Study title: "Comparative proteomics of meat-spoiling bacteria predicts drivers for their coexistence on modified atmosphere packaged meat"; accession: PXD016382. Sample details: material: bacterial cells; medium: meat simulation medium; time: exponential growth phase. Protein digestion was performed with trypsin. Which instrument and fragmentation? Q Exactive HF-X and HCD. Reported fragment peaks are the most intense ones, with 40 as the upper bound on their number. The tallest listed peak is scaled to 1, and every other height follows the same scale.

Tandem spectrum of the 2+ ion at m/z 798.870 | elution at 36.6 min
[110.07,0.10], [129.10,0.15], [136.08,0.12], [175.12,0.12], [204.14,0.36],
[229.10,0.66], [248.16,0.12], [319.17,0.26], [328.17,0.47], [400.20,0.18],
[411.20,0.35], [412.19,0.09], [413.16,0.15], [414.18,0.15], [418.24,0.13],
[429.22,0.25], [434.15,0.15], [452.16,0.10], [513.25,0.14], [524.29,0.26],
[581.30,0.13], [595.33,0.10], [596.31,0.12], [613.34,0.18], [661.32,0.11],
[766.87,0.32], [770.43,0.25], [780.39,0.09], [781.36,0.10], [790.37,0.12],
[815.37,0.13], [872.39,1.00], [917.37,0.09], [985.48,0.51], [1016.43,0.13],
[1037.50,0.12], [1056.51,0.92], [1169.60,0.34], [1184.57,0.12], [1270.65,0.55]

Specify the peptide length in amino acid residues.
A total of 15 residues.

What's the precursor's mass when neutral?
Neutral mass: 1595.725 Da; formula: (m/z − 1.00728) × 2.

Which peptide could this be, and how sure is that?
M(ox)AGHFNAGDVYVDGK
Est. probability: 0.99

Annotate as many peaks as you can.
{"imm(H)": 110.07, "y1-18": 129.10, "imm(Y)": 136.08, "y2": 204.14, "y3": 319.17, "b4": 413.16, "y4": 418.24, "y5": 581.30, "y12^2": 661.32, "prec-64^2": 766.87, "b9": 917.37, "b10": 1016.43, "y10": 1037.50, "y11": 1184.57}
Probably co-isolated: NNVTIAIGC(cam)TGGQHR (2+), giving y1 175.12, b2 229.10, b3 328.17, b4 429.22, b6 613.34, y7 815.37, y8 872.39, y9 985.48, y10 1056.51, y11 1169.60, y12 1270.65